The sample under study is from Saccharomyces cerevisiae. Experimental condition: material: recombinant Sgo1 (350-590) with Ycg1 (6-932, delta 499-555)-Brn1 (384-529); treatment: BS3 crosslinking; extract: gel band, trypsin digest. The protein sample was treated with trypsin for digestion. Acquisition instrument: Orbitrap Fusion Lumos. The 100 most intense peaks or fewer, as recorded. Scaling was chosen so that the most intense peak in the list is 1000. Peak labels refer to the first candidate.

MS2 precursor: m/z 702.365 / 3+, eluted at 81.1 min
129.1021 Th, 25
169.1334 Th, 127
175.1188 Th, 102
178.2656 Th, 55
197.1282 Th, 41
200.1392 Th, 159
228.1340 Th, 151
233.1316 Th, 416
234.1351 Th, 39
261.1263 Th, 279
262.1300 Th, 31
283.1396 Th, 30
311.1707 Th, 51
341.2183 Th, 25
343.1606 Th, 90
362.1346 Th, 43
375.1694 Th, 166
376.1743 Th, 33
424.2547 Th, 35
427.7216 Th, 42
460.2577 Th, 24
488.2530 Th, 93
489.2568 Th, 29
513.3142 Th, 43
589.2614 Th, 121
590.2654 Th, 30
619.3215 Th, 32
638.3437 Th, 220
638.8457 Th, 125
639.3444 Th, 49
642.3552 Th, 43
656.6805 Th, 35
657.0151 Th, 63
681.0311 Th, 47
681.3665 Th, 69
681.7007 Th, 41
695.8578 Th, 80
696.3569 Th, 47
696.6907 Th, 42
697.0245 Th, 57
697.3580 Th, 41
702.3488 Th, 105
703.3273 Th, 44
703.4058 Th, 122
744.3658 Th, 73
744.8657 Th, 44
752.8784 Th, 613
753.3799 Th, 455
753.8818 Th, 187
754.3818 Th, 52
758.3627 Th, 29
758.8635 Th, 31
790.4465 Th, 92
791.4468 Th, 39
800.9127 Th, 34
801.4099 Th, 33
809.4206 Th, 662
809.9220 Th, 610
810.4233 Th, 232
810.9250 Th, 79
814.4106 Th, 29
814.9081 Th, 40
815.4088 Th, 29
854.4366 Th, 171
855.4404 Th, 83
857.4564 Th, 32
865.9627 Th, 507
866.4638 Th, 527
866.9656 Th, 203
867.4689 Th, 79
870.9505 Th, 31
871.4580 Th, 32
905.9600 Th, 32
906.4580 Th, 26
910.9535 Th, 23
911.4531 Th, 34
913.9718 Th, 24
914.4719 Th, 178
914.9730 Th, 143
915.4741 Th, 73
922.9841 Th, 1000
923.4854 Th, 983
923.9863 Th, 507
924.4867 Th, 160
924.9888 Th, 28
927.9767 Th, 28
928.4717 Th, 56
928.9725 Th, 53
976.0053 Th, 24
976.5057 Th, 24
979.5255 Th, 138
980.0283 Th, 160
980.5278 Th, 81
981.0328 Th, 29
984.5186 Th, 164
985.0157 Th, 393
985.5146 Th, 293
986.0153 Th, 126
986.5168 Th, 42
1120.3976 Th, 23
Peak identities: 175.1188: y1 | 790.4465: y6 | 638.3437: y10++ | 695.8578: y11++ | 752.8784: y12++ | 809.4206: y13++ | 865.9627: y14++ | 922.9841: y15++ | 979.5255: y16++ | 261.1263: b2 | 375.1694: b3 | 488.2530: b4 | 744.3658: y12-NH3++ | 800.9127: y13-NH3++ | 857.4564: y14-NH3++ | 913.9718: y15-H2O++ | 914.4719: y15-NH3++ | 197.1282: b2-CH4SO | 311.1707: b3-CH4SO | 424.2547: b4-CH4SO | 233.1316: a2 | 460.2577: a4 | 681.0311: parent-CH4SO+++ | 200.1392: int(LN-CO) | 228.1340: int(LN) | 341.2183: int(LNL) | 343.1606: int(IND) | 234.1351: a2 M+1 | 262.1300: b2 M+1 | 376.1743: b3 M+1 | 489.2568: b4 M+1 | 638.8457: y10++ M+1 | 639.3444: y10++ M+2 | 681.3665: parent-CH4SO+++ M+1 | 681.7007: parent-CH4SO+++ M+2 | 696.3569: y11++ M+1 | 744.8657: y12-NH3++ M+1 | 753.3799: y12++ M+1 | 753.8818: y12++ M+2 | 754.3818: y12++ M+3 | 791.4468: y6 M+1 | 801.4099: y13-NH3++ M+1 | 809.9220: y13++ M+1 | 810.4233: y13++ M+2 | 810.9250: y13++ M+3 | 866.4638: y14++ M+1 | 866.9656: y14++ M+2 | 867.4689: y14++ M+3 | 914.9730: y15-NH3++ M+1 | 915.4741: y15-NH3++ M+2 | 923.4854: y15++ M+1 | 923.9863: y15++ M+2 | 924.4867: y15++ M+3 | 980.0283: y16++ M+1 | 980.5278: y16++ M+2 | 981.0328: y16++ M+3
Peptide matches: {"M(+15.99)LNLINDNNTRPYILER": "99%"}
Modifications: oxidation on M1; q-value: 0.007; Protein: Condensin complex subunit 3 (YCG1, Q06680); Protein positions: 227-243; Organism: Saccharomyces cerevisiae; Observed mass: 2104.073 Da; Cleavage: one end was not made by the enzyme; Order taken from the database: N8-R11, P12-E16